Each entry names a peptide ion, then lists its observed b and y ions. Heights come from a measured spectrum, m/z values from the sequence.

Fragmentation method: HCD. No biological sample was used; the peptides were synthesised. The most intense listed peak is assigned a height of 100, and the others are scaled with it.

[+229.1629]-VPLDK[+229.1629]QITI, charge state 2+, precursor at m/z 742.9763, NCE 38
233.150 (3.00) [y2+];
329.239 (100.00) [b1+];
426.291 (2.00) [b2+];
506.334 (6.00) [b5++];
539.375 (3.00) [b3+];
570.363 (25.00) [b6++];
578.861 (4.00) [y8++];
626.905 (15.00) [b7++];
654.402 (18.01) [b4+];
677.429 (8.00) [b8++];
831.550 (17.00) [y5+];
946.577 (5.00) [y6+];
1059.661 (2.00) [y7+];
1156.714 (48.00) [y8+]

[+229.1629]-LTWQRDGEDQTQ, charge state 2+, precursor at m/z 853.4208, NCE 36
147.076 (11.00) [y1+];
248.124 (10.00) [y2+];
343.254 (23.00) [b1+];
444.302 (14.00) [b2+];
515.288 (23.00) [b6++];
543.798 (2.00) [b7++];
608.320 (13.00) [b8++];
630.381 (8.00) [b3+];
665.833 (100.00) [b9++];
729.862 (14.00) [b10++];
780.386 (9.00) [b11++];
914.541 (1.00) [b5+];
948.402 (3.00) [y8+];
1029.568 (2.00) [b6+];
1076.460 (3.00) [y9+];
1215.632 (1.00) [b8+];
1262.540 (6.00) [y10+];
1330.659 (6.00) [b9+];
1363.587 (11.00) [y11+];
1458.718 (2.00) [b10+]

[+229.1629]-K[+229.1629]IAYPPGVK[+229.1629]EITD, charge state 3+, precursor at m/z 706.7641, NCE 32
235.092 (4.00) [y2+];
294.218 (7.00) [b1++];
350.760 (12.00) [b2++];
386.278 (68.02) [b3++];
467.810 (100.00) [b4++];
516.336 (14.00) [b5++];
544.313 (12.00) [y8++];
587.428 (6.00) [b1+];
592.840 (60.01) [y9++];
642.908 (2.00) [b8++];
674.372 (1.00) [y10++];
771.549 (17.00) [b3+];
834.477 (6.00) [y5+];
886.058 (2.00) [b10++];
934.613 (26.00) [b4+];
942.600 (1.00) [b11++];
990.567 (6.00) [y7+];
1087.620 (21.00) [y8+];
1184.672 (21.00) [y9+];
1347.736 (2.00) [y10+]

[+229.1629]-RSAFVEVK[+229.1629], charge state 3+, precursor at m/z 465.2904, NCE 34
193.639 (6.00) [b1++];
237.155 (9.00) [b2++];
238.176 (4.00) [y2++];
272.674 (9.00) [b3++];
346.208 (28.00) [b4++];
376.276 (85.99) [y1+];
386.271 (3.00) [b1+];
395.742 (27.00) [b5++];
460.264 (100.00) [b6++];
475.344 (75.98) [y2+];
509.798 (14.00) [b7++];
544.340 (3.00) [b3+];
604.387 (58.98) [y3+];
691.409 (12.00) [b4+];
703.455 (12.00) [y4+];
790.477 (4.00) [b5+];
850.524 (2.00) [y5+];
919.520 (11.00) [b6+];
921.561 (3.00) [y6+];
1018.588 (2.00) [b7+]

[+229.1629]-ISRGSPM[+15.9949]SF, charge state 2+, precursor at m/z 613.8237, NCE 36
166.086 (75.88) [y1+];
253.118 (100.00) [y2+];
322.208 (17.24) [b4++];
343.254 (37.94) [b1+];
365.724 (68.95) [b5++];
400.154 (6.90) [y3+];
414.250 (13.79) [b6++];
430.286 (17.24) [b2+];
487.768 (44.82) [b7++];
497.206 (41.38) [y4+];
531.284 (41.38) [b8++];
584.238 (3.45) [y5+];
586.387 (24.13) [b3+];
643.409 (10.35) [b4+];
730.441 (31.03) [b5+];
827.494 (3.45) [b6+];
884.393 (17.24) [y8+];
974.529 (10.35) [b7+]